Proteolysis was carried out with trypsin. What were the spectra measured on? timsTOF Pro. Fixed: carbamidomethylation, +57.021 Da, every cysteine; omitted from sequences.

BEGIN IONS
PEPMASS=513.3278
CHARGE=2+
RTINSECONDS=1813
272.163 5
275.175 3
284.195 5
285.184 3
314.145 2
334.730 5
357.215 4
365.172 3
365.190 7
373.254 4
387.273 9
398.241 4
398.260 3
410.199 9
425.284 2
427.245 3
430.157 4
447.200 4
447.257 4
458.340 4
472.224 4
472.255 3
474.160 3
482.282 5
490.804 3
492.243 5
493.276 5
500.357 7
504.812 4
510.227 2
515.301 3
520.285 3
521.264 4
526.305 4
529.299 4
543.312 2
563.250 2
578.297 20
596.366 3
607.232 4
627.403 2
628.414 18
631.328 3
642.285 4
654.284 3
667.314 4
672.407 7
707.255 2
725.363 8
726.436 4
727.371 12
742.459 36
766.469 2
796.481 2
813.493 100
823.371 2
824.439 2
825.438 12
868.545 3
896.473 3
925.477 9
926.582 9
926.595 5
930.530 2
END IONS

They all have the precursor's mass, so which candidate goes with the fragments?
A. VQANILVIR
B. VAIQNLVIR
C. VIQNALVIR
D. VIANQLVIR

The answer is D.

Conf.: almost certain
Ion assignments: 284.195 is b3, 314.145 is ANQ internal, 387.273 is y3, 398.241 is b4, 500.357 is y4, 504.812 is precursor-NH3++, 526.305 is b5, 628.414 is y5, 742.459 is y6, 796.481 is y7-NH3, 813.493 is y7, 926.582 is y8